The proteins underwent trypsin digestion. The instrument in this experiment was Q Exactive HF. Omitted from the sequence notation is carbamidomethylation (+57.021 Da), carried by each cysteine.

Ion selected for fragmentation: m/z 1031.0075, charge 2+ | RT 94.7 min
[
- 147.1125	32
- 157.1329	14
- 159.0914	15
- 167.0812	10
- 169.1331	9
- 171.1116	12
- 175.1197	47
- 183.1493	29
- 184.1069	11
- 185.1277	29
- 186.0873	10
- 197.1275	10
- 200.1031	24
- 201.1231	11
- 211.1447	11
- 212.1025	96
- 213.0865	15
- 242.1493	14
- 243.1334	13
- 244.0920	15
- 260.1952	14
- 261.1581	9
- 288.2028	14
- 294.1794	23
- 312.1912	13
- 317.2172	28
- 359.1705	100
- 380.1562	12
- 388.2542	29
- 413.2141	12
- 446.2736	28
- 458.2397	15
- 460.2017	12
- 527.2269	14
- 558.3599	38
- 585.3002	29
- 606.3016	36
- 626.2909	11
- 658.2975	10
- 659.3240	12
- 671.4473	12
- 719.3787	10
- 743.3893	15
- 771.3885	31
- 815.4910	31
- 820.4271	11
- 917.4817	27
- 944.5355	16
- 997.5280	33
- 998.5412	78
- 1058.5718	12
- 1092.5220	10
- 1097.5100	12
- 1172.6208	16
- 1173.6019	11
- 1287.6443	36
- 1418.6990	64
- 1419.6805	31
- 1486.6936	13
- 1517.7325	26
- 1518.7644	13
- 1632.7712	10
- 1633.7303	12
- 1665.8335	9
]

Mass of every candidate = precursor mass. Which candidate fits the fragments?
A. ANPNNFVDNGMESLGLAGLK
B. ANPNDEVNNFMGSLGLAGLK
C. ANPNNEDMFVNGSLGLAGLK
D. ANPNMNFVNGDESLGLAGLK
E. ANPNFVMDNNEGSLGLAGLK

ANPNFVMDNNEGSLGLAGLK, choice E.

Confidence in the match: confident
Fragment assignments: 147.1125 is y1 | 186.0873 is b2 | 242.1493 is internal GLA | 260.1952 is y2 | 317.2172 is y3 | 359.1705 is internal PNF | 380.1562 is b4-NH3 | 388.2542 is y4 | 458.2397 is internal PNFV | 527.2269 is b5-NH3 | 558.3599 is y6 | 626.2909 is b6-NH3 | 671.4473 is y7 | 815.4910 is y9 | 944.5355 is y10 | 1058.5718 is y11 | 1172.6208 is y12 | 1287.6443 is y13 | 1418.6990 is y14 | 1517.7325 is y15